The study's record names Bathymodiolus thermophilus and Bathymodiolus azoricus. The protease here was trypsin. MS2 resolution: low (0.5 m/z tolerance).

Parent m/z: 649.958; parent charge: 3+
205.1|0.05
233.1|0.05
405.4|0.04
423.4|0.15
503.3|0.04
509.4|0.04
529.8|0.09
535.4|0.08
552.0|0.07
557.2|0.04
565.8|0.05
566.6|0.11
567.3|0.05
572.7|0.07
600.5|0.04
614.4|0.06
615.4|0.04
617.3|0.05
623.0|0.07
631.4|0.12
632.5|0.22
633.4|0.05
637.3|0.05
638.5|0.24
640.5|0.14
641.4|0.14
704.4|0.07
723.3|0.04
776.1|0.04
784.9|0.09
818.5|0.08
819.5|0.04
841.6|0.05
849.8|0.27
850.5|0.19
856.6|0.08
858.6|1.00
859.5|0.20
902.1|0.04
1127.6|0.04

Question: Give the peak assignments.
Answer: 503.3 y(4); 617.3 y(5) +N; 704.4 y(6) +S; 818.5 y(7) +N; 784.9 y(13)(2+); 858.6 y(14)(2+) +F; 233.1 b(2) +TM; 637.3 b(5) +FQE; 509.4 b(8)(2+) +EHN; 565.8 b(9)(2+) +L; 623.0 b(10)(2+) +N; 723.3 b(12)(2+) +SN; 205.1 a(2); 849.8 y(14)-18(2+) or y(14)-17(2+); 819.5 y(7) M+1

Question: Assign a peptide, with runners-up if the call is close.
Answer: {"TMFQEEHNLNSNNQNK": "secure, 99%"}

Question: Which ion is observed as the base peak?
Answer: Assignment for m/z 858.6: y(14)(2+), i.e. the last 14 residues (FQEEHNLNSNNQNK), charge 2+.